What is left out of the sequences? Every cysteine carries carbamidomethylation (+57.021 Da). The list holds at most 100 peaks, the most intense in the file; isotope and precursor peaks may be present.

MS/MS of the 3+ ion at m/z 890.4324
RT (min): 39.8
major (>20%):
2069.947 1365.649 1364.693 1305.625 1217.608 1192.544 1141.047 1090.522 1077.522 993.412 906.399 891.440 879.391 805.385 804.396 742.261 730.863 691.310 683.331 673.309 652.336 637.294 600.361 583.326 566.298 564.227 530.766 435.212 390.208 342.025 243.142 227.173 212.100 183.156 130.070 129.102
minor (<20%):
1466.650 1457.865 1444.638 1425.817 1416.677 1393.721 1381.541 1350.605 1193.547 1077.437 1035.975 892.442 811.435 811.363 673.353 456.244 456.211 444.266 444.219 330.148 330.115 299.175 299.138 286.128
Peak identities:
y5	691.31
y6	804.40
y8	1077.52
y9	1192.54
y10	1305.63
y17	2069.95
b2	243.14
b3	390.21
b5	600.36
b7	811.44
b11	1217.61
y5-18	673.31
b5-17	583.33
b13-17(2+)	730.86
y9 13C	1193.55
Hits:
1. NKFPIPNFDGSFLDWSLQQMER, 90%
Modified residues: none
Calculated monoisotopic mass: 2668.2744 Da
Precursor neutral mass: 2668.275 Da

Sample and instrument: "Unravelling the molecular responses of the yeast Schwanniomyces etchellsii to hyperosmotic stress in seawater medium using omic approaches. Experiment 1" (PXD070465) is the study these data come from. Sample details: organism: Schwanniomyces etchellsii; strain: CECT 11406; material: yeast cells. Digestion enzyme: trypsin. The mass spectrometer was TripleTOF 6600+.